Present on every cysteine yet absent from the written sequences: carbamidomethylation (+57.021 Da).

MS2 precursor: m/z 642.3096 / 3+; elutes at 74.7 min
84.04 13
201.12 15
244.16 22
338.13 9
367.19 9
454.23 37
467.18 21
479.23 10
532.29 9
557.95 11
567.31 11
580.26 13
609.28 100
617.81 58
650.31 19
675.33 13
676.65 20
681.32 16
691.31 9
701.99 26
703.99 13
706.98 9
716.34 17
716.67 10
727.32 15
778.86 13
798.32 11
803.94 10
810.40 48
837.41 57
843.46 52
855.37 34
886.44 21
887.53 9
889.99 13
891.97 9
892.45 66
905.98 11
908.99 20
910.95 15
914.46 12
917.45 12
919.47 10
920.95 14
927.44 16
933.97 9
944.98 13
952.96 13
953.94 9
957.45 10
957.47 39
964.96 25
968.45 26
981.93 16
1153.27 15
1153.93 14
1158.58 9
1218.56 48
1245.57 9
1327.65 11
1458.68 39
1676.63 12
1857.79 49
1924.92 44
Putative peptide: EPEEIEQIFDQISYGK
Match confidence: 99%
Runners-up: none in contention
Elemental formula: C86H129N19O31
Calculated monoisotopic mass: 1923.9102 Da
Precursor error: -1.7 ppm
Backbone bonds with an ion: 8 of 15
Neutral mass: 1923.907 Da
Residues whose order the peaks leave open: E1-I5, D10-Q11, Y14-K16
Annotated peaks: 338.13: b3-H2O | 367.19: y3 | 454.23: y4 | 467.18: b4-H2O | 479.23: y8^2 | 567.31: y5 | 580.26: b5-H2O | 727.32: b6 | 810.40: y7 | 855.37: b7 | 957.47: y8 | 968.45: b8 | 1327.65: y11 | 1924.92: parent

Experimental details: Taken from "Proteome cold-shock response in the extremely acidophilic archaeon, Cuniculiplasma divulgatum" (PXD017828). Organism(s): Cuniculiplasma divulgatum. Experimental condition: strain: S5 (JCM 30642T); material: cells; medium: modified DSMZ medium 88. Enzyme: trypsin.